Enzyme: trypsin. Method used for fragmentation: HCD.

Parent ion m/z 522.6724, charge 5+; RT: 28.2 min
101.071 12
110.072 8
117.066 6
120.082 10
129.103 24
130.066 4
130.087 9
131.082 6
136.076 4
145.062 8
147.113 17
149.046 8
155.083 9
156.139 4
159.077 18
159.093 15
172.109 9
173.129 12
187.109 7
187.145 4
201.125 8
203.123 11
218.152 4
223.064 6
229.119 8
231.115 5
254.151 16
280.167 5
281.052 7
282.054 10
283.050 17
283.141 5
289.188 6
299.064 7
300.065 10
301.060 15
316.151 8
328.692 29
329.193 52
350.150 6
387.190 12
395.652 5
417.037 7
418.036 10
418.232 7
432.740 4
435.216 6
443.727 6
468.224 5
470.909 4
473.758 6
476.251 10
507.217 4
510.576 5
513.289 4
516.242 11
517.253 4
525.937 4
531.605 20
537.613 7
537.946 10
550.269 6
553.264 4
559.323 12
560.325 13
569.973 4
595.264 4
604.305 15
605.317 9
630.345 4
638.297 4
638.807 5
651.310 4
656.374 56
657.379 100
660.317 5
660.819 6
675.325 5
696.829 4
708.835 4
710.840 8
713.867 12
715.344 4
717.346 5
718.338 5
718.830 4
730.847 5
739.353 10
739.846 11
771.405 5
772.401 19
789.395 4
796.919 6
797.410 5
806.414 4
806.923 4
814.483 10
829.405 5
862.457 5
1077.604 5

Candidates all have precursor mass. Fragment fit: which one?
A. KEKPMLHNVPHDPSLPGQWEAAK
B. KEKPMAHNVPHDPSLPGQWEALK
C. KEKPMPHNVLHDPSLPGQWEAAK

A = KEKPMLHNVPHDPSLPGQWEAAK. b and y ions matched in the spectrum: 14 for A, 2 for B and 12 for C.

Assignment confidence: 99%
Labelled peaks:
y1-H2O 129.10
y1 147.11
y5 604.31
Imm-W 159.09
Imm-Q 101.07
b12^2+ 713.87
b12^3+ 476.25
b14^3+ 13C 537.95
y1-NH3 130.09
y2-NH3 201.13
Imm-H 110.07
b14^3+ 537.61
y4 418.23
y3 289.19
y8-NH3^2+ 435.22
b14-H2O^2+ 796.92
y8^2+ 443.73
y13^2+ 718.34
b15^2+ 862.46
b9 1077.60
b14-NH3^2+ 797.41
y6-NH3 715.34
y2 218.15
b7^2+ 432.74
y7 789.40
Further peaks fit a co-eluting peptide: ASLDPPSISR/2 at m/z 521.78, with b2 159.08, b4 387.19, y5 559.32, y6 656.37, y7 771.41